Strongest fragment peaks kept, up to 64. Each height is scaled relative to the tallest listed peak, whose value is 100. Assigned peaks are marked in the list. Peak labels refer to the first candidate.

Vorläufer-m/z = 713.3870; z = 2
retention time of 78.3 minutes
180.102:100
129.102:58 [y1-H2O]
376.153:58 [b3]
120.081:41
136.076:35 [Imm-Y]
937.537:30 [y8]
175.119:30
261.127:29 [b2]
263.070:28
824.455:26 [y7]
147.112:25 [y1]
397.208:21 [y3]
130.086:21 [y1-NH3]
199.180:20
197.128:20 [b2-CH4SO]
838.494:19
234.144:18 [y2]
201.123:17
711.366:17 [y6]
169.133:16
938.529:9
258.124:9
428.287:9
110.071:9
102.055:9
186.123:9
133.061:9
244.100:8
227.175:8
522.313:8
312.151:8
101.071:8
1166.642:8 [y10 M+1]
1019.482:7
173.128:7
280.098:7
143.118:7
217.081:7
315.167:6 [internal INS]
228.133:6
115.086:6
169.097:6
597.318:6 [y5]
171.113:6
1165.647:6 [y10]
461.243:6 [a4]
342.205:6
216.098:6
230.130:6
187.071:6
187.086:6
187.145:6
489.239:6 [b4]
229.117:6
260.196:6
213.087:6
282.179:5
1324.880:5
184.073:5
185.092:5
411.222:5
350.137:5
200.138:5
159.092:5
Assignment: LM(+15.99)DIIINSLYSK - 99%
Theoretical neutral mass: 1424.7585 Da; Error: +0.7 ppm; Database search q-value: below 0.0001; Protein: Histidine kinase/HSP90-like ATPase domain-containing protein (PANT1444_LOCUS7623, A0A7S0EG96); Protein positions: 79-90; Protein's organism: Phaeocystis antarctica; Measured neutral mass: 1424.759 Da

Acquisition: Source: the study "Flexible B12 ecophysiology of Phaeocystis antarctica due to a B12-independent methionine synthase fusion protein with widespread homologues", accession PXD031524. Organism: Phaeocystis antarctica. The digestion used trypsin. Data were collected on Q Exactive.